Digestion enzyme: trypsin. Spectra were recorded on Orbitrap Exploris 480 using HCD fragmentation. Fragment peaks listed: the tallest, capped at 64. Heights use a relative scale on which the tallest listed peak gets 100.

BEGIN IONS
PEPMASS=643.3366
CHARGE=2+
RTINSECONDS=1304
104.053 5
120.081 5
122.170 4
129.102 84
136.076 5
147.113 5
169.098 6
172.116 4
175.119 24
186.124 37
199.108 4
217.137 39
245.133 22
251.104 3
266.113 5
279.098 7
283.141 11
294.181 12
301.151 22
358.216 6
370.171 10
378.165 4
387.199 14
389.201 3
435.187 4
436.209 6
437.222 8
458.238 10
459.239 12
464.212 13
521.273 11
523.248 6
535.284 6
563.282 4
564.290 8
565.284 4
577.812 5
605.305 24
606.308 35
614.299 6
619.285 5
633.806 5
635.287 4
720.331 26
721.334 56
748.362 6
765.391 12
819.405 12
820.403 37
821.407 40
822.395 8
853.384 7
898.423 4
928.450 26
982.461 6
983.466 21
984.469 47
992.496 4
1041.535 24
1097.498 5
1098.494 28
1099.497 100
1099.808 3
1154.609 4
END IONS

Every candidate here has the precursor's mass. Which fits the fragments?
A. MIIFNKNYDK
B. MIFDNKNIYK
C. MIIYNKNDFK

C
Match counts for b and y ions: 8 for A, 6 for B and 12 for C.

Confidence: high, 99%
Peaks accounted for:
104.053 → imm(M)
120.081 → imm(F)
129.102 → y1-H2O
136.076 → imm(Y)
147.113 → y1
217.137 → a2
245.133 → b2
294.181 → y2
358.216 → b3
521.273 → b4
523.248 → y4
577.812 → y9++
748.362 → y6-NH3
765.391 → y6
928.450 → y7
992.496 → b8
1041.535 → y8
1154.609 → y9
Further peaks fit a co-eluting peptide: GKDYVDFAPDR, charge 2, m/z 641.81; its peaks: y1 175.119, b2 186.124, b3 301.151, y3 387.199, y4 458.238, b4 464.212, b5 563.282, y5 605.305, y6 720.331, y8 982.461